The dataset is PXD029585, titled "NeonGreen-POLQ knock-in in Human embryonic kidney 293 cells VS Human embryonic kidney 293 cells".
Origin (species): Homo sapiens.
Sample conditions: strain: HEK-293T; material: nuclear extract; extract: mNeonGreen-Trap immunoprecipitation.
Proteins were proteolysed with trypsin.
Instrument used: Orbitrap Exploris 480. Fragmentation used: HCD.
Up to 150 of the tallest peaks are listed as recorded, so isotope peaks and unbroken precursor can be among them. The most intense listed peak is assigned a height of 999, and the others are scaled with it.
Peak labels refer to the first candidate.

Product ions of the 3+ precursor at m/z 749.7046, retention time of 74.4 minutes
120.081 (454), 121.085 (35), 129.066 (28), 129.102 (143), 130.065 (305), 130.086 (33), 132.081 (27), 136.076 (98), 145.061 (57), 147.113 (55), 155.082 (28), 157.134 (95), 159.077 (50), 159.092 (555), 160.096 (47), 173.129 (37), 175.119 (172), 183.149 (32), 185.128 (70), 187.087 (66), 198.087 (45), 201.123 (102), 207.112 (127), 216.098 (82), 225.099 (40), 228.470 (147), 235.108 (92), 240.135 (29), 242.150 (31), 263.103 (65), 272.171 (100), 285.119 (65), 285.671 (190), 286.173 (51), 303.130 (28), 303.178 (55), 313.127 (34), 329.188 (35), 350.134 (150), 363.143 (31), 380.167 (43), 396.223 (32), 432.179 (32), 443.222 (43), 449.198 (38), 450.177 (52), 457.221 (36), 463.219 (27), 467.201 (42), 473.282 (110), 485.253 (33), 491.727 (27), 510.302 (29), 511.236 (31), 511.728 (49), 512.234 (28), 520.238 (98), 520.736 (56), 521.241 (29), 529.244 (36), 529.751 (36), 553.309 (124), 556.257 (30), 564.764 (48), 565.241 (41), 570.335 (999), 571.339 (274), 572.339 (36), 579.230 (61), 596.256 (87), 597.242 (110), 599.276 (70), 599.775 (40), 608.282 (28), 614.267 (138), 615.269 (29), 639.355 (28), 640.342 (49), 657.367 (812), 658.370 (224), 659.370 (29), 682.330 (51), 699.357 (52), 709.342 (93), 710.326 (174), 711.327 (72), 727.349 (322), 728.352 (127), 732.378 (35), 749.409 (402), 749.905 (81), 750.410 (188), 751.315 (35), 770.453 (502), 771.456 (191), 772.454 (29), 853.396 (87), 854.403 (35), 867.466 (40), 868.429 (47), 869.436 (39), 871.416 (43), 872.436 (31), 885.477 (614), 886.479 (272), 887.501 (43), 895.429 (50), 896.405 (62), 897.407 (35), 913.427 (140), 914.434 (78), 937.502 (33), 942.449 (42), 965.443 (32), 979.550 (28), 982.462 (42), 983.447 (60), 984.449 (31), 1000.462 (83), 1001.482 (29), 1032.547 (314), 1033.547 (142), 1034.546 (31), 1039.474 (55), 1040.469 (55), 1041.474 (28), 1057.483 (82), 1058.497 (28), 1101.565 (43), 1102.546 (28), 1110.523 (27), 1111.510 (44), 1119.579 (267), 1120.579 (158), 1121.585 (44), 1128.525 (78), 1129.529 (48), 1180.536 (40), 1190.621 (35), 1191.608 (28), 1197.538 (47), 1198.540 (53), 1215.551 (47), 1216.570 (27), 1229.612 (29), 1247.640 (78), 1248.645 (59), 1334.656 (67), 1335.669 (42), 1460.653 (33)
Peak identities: 570.335 y5, 657.367 y6, 885.477 y8, 159.092 immonium W, 770.453 y7, 120.081 immonium F, 727.349 b6, 1032.547 y9, 571.339 y5 M+1, 886.479 y8 M+1, 1119.579 y10, 658.370 y6 M+1, 771.456 y7 M+1, 285.671 y5(2+), 710.326 b6-NH3, 175.119 y1, 1120.579 y10 M+1, 350.134 int SFD, 1033.547 y9 M+1, 913.427 b7, 614.267 b5, 207.112 int SF-CO, 728.352 b6 M+1, 553.309 y5-NH3, 597.242 b5-NH3, 473.282 y4, 201.123 int LS, 520.238 b9-H2O(2+), 709.342 b6-H2O, 235.108 int SF, 596.256 b5-H2O, 1000.462 b8, 216.098 int SGA, 1057.483 b9, 1247.640 y12, 914.434 b7 M+1, 1128.525 b10, 711.327 b6-NH3 M+1, 599.276 b11-H2O(2+), 1334.656 y13, 263.103 int FD, 896.405 b7-NH3, 983.447 b8-NH3, 1248.645 y12 M+1, 145.061 int SG, 520.736 b9-H2O(2+) M+1, 303.178 y2, 1039.474 b9-H2O, 1040.469 b9-NH3, 1198.540 b11-H2O M+1, 699.357 a6, 450.177 b4-NH3, 286.173 y5(2+) M+1, 159.077 int AS, 895.429 b7-H2O, 640.342 y6-NH3, 564.764 b10(2+), 1129.529 b10 M+1, 160.096 immonium W M+1, 1215.551 b11, 1197.538 b11-H2O, 198.087 int SGA-H2O, 1121.585 y10 M+2, 380.167 b3, 1101.565 y10-H2O, 982.462 b8-H2O, 1335.669 y13 M+1, 467.201 b4, 225.099 b2-H2O, 599.775 b11-H2O(2+) M+1, 867.466 y8-H2O, 173.129 int LS-CO, 457.221 b7(2+), 529.244 b9(2+), 572.339 y5 M+2, 121.085 immonium F M+1, 1190.621 y11, 897.407 b7-NH3 M+1, 329.188 y6(2+), 485.253 int HSFI, 396.223 int PGLQ, 363.143 b3-NH3, 984.449 b8-NH3 M+1, 242.150 int LQ, 1034.546 y9 M+2, 556.257 b10-NH3(2+), 521.241 b9-H2O(2+) M+2, 772.454 y7 M+2, 615.269 b5 M+1, 659.370 y6 M+2, 129.066 int GA, 639.355 y6-H2O, 1102.546 y10-NH3, 608.282 b11(2+), 303.130 int SGAS, 1041.474 b9-NH3 M+1, 155.082 int PG, 491.727 b8-H2O(2+), 463.219 int SFDL
Likeliest peptide: QNHSFIWSGASFDLSPGLQR
Conf.: 0.99
Competing matches: n/a
Modifications: none | Calculated mass: 2246.0869 Da | Stretches of unproven order: Q1-H3, G17-L18